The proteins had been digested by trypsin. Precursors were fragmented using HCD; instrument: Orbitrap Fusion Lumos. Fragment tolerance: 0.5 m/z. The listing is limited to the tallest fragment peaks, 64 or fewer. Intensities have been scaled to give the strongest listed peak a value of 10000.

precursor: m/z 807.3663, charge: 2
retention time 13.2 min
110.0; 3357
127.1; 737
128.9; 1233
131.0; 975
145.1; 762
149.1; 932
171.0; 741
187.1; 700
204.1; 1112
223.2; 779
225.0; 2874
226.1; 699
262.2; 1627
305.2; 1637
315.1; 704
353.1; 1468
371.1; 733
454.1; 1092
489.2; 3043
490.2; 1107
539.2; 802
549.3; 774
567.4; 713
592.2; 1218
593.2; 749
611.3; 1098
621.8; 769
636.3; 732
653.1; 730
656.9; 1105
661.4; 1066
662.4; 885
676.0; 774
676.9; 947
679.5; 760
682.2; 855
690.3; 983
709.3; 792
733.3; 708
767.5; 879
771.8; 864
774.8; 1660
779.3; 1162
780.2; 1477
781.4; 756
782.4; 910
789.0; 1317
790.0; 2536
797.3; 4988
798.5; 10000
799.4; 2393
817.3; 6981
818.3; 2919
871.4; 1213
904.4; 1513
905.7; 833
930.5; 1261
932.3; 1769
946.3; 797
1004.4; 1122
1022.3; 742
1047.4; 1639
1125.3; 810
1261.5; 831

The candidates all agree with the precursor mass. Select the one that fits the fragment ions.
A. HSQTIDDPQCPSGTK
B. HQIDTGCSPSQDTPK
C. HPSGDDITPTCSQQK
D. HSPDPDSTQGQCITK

A
Matches among the b and y ions: 16 for A, 0 for B, 3 for C and 3 for D.

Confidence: very strong, 98%
Assigned peaks: [(225.0, "b2"), (305.2, "y3"), (353.1, "b3"), (454.1, "b4"), (489.2, "y5"), (490.2, "y5 iso1"), (539.2, "a5"), (549.3, "b5-H2O"), (567.4, "b5"), (592.2, "y6"), (682.2, "b6"), (779.3, "b7-H2O"), (780.2, "b7-NH3"), (781.4, "b7-NH3 iso1"), (797.3, "b7"), (798.5, "precursor-H2O^2"), (817.3, "y8"), (818.3, "y8 iso1"), (932.3, "y9"), (1004.4, "b9-H2O"), (1022.3, "b9"), (1047.4, "y10"), (1125.3, "b10"), (1261.5, "y12")]